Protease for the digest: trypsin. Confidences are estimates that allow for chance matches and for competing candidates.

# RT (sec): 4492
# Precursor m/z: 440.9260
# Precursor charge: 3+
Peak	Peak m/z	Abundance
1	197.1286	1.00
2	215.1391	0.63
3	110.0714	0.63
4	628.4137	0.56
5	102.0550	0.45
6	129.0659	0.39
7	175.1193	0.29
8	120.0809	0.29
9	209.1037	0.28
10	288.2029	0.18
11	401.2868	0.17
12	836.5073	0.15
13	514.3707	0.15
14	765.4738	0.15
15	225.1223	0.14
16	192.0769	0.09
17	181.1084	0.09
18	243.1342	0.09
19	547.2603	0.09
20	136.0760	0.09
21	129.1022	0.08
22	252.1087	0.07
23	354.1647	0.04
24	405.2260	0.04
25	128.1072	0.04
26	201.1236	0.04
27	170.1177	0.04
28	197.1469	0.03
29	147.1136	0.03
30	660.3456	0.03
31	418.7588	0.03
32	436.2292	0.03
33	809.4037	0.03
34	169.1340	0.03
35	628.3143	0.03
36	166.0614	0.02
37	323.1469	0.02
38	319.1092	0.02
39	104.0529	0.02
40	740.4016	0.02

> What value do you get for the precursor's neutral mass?
First m/z − 1.00728, then × 3: 1319.756 Da.

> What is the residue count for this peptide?
11 amino acid residues.

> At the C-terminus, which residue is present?
Arginine, R.

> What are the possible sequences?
{"EIEIAHNLILR": "secure, 99%"}

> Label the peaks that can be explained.
102.0550 (a1); 110.0714 (H immonium); 175.1193 (y1); 181.1084 (internal AH-CO); 209.1037 (internal AH); 215.1391 (a2); 225.1223 (b2-H2O); 243.1342 (b2); 252.1087 (internal HN); 288.2029 (y2); 323.1469 (internal AHN); 354.1647 (b3-H2O); 401.2868 (y3); 418.7588 (y7^2+); 436.2292 (internal IAHN); 514.3707 (y4); 628.4137 (y5); 765.4738 (y6); 836.5073 (y7)

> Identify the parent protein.
DUF1882 domain-containing protein (DB721_00815, A0A1A9H603, Helicobacter pylori), residues 57 to 67; the same sequence is also encoded elsewhere (other genes: 24).

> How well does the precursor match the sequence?
Error in ppm: 0.0 (calculated m/z 440.9260).

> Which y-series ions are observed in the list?
y1, y2, y3, y4, y5, y6 and y7.

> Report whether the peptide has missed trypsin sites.
No missed sites.